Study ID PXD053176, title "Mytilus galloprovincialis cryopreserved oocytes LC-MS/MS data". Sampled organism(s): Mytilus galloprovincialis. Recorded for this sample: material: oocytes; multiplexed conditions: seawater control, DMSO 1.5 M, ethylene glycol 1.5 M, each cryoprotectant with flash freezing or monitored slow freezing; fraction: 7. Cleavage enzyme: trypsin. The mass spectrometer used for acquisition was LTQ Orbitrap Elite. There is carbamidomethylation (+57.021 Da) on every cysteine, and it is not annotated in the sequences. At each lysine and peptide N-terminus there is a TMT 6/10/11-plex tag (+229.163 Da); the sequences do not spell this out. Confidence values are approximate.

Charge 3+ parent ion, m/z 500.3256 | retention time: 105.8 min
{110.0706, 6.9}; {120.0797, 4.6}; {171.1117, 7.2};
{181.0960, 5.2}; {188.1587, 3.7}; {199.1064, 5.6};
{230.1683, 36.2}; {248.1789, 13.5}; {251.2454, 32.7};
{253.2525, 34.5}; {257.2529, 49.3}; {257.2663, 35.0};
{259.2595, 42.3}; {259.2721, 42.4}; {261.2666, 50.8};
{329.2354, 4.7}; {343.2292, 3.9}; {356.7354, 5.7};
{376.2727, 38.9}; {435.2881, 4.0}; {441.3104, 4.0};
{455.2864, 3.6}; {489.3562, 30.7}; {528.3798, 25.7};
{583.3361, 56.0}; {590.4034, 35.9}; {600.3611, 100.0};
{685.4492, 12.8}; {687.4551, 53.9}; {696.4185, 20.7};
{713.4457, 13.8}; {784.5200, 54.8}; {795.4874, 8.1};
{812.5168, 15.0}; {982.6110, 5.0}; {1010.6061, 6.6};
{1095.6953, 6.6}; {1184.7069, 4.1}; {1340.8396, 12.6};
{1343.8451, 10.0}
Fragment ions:
internal-PT-CO 171.1117
internal-PT-H2O 181.0960
internal-PT 199.1064
intact tag 230.1683
b1 329.2354
y1 376.2727
b6++ 455.2864
y2 489.3562
b3-NH3 583.3361
y3 590.4034
b3 600.3611
a4 685.4492
y4 687.4551
b4-NH3 696.4185
b4 713.4457
a5 784.5200
b5-NH3 795.4874
b5 812.5168
a7 982.6110
b7 1010.6061
Best match: VRDIVPTLK, confident, 99%
Precursor error: -6.6 ppm
Intensity explained: 57%
Protein: 2-hydroxyacyl-CoA lyase 2 (MGAL_10B059971, A0A8B6GU83)
Observed mass: 1497.955 Da
Residues whose order the peaks leave open: R2-D3